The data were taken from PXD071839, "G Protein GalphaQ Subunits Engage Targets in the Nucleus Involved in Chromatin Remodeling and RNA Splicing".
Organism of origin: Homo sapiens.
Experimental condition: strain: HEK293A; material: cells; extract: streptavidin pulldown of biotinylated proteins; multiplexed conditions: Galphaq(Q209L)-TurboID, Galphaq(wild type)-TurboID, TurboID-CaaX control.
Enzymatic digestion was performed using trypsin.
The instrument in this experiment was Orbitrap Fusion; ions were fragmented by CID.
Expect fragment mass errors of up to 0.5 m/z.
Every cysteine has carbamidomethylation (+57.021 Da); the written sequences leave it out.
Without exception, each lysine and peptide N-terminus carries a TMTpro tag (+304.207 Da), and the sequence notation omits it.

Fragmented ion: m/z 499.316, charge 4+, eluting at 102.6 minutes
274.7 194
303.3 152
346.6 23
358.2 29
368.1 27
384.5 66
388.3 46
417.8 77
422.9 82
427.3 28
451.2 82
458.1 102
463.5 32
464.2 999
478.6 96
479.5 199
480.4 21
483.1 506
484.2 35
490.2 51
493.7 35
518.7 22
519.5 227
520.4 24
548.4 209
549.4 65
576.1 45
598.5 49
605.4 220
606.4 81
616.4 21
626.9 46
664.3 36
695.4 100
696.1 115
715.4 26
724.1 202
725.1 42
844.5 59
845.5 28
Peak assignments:
| m/z | ion |
|---|---|
| 451.2 | y1 |
| 548.4 | y2 |
| 274.7 | y2^2 |
| 605.4 | y3 |
| 303.3 | y3^2 |
| 519.5 | y4^2 |
| 576.1 | y5^2 |
| 616.4 | b3 |
| 715.4 | b4 |
| 844.5 | b5 |
| 422.9 | b5^2 |
| 479.5 | b6^2 |
| 695.4 | b7^2 |
| 724.1 | b8^2 |
| 483.1 | b2-H2O or b8^3 |
| 549.4 | y2 isotope |
| 606.4 | y3 isotope |
| 845.5 | b5 isotope |
Likeliest peptide: VPDVEIKGPK (99%)
PTMs: only the fixed ones | Elemental formula: C73[13C]21H159N15[15N]6O24 | Calculated monoisotopic mass: 1993.2393 Da | Explained intensity: 56% | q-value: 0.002 | Source protein: Neuroblast differentiation-associated protein AHNAK (AHNAK, Q09666) | Location: 1226-1235 | Taxon: Homo sapiens | Observed mass: 1993.235 Da | Stretches of unproven order: V1-D3